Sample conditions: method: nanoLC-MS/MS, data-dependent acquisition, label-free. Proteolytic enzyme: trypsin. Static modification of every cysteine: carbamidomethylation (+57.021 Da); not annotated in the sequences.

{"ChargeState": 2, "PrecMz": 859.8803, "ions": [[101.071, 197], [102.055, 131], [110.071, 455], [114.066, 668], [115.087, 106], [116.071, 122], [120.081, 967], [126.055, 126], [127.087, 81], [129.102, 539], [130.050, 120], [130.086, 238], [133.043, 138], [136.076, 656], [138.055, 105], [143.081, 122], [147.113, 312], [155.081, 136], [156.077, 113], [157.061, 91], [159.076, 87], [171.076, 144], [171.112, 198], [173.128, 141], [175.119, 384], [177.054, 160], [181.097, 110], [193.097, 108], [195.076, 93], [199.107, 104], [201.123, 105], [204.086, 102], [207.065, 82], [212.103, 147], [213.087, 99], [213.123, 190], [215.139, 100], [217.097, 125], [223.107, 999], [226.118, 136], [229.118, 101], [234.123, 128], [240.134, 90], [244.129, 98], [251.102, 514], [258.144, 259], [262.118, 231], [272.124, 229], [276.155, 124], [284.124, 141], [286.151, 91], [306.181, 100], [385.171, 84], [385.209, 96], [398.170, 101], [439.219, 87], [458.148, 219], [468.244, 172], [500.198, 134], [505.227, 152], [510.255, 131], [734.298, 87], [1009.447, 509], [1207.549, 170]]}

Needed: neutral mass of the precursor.
First m/z − 1.00728, then × 2: 1717.746 Da.

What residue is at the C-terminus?
Lysine (K).

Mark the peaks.
a2 (223.107), imm. F (120.081), imm. Y (136.076), y1-H2O (129.102), b2 (251.102), y9 (1009.447), y1 (147.113), y2-H2O (258.144), y1-NH3 (130.086), y11 (1207.549), y9++ (505.227), internal-PGE (284.124), internal-PGETD (500.198), imm. E (102.055), y4 (510.255), y2 (276.155), b3 (398.170), y3 (439.219), internal-TPGE (385.171)

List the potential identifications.
SYFNPTPGETDAYEK
Confidence in the match: firm, 99%

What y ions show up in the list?
y1, y2, y3, y4, y9 and y11.

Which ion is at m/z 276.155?
What appears at m/z 276.155 is y2, namely the last 2 residues (EK), charge 1+.

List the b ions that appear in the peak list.
b2 and b3.